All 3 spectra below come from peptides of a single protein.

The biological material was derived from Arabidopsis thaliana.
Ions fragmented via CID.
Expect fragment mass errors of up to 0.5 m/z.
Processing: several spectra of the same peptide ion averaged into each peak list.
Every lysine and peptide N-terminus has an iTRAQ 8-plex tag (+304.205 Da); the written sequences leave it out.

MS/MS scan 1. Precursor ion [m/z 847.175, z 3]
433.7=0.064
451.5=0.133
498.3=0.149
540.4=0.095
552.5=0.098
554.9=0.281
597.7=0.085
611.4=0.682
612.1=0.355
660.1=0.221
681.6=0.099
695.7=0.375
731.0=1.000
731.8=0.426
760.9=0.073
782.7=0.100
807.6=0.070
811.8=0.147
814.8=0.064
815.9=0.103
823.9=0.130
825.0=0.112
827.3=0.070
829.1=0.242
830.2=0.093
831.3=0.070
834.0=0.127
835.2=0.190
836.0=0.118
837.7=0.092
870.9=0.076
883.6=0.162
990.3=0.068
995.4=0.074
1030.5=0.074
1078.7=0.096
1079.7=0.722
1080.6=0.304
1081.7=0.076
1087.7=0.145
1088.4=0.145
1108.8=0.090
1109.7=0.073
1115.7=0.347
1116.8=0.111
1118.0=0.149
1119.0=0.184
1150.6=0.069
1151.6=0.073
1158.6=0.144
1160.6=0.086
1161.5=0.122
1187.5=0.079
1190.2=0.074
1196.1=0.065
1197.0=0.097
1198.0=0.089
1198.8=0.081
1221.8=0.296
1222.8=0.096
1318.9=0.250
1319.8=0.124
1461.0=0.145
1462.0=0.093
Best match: KEEILPAAPVTTETK, secure
Fragment assignments: 731.0 [b8²⁺], 1079.7 [y7], 611.4 [y9²⁺], 695.7 [b7²⁺], 1080.6 [y7 isotope], 1221.8 [y9 or b5], 554.9 [b4²⁺], 1318.9 [b6 or y10], 829.1 [b10²⁺], 660.1 [y10²⁺ or b6²⁺], 883.6 [y5], 1461.0 [b8], 451.5 [y1], 681.6 [y3], 552.5 [y2], 540.4 [y7²⁺], 1462.0 [b8 isotope], 837.7 [y13²⁺], 1108.8 [b4], 1109.7 [b4 isotope], 1150.6 [y8]

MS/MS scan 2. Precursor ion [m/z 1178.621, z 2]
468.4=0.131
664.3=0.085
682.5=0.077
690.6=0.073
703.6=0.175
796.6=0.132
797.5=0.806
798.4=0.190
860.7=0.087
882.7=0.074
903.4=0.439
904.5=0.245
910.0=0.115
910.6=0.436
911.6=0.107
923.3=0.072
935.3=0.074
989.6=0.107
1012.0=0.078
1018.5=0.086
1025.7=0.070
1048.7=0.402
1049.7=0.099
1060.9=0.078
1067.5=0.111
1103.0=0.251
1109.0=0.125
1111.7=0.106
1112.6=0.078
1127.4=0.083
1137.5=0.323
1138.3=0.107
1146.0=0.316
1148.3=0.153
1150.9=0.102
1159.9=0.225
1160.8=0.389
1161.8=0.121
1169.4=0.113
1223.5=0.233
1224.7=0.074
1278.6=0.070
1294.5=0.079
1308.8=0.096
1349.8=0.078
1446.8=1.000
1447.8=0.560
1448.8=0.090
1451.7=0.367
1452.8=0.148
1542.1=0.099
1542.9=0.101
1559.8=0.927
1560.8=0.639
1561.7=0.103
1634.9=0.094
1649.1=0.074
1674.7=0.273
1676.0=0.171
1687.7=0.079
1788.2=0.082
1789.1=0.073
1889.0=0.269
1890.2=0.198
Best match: YTIDLPATEGSTLSWELR, secure
Fragment assignments: 1446.8 [y13], 1559.8 [y14], 797.5 [b4], 1560.8 [y14 isotope], 1447.8 [y13 isotope], 910.6 [b5], 1048.7 [y9], 1674.7 [y15], 1889.0 [y17], 904.5 [y7], 1890.2 [y17 isotope], 798.4 [b4 isotope], 1452.8 [b11], 468.4 [b1], 911.6 [b5 isotope], 989.6 [b6-H2O], 1049.7 [y9 isotope], 1308.8 [b9], 664.3 [b3-H2O], 1788.2 [y16], 1349.8 [y12], 682.5 [b3], 1649.1 [b13-H2O], 882.7 [a5], 1789.1 [y16 isotope], 1278.6 [y11]

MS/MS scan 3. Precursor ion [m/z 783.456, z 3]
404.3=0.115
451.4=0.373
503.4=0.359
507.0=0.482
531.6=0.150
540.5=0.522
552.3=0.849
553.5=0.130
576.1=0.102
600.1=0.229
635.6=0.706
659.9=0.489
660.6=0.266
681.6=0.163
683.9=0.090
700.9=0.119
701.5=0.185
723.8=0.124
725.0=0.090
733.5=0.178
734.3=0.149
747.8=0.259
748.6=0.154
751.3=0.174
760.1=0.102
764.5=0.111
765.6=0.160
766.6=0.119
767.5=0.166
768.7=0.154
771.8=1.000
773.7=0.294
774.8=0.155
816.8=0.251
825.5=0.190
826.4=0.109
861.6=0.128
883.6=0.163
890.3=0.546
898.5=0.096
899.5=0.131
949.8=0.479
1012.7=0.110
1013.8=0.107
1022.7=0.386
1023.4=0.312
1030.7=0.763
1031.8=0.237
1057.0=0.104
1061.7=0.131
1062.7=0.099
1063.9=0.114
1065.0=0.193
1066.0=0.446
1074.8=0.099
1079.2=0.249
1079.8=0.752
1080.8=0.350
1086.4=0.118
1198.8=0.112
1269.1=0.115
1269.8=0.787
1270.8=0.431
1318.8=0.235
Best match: VVPVETTPAAPVTTETK, secure
Fragment assignments: 552.3 [y2], 1269.8 [b10], 1030.7 [b7], 1079.8 [y7], 635.6 [b10²⁺], 890.3 [b15-H2O²⁺], 540.5 [y7²⁺], 659.9 [y10²⁺], 949.8 [b16²⁺], 1270.8 [b10 isotope], 451.4 [y1], 503.4 [b2], 1080.8 [y7 isotope], 1031.8 [b7 isotope], 1318.8 [y10], 600.1 [b9²⁺], 825.5 [y13²⁺], 733.5 [b12²⁺], 681.6 [y3 or b4-H2O], 883.6 [y5], 1061.7 [y7-H2O], 404.3 [b1], 1198.8 [b9], 764.5 [y4-H2O], 1012.7 [b7-H2O], 576.1 [y8²⁺], 1062.7 [y7-H2O isotope], 683.9 [b11²⁺]

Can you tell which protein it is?
Patellin-2 (PATL2, Q56ZI2).

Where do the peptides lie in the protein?
KEEILPAAPVTTETK (211-225), VVPVETTPAAPVTTETK (230-246), YTIDLPATEGSTLSWELR (594-611).

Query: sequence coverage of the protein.
50 of 683 residues (7%).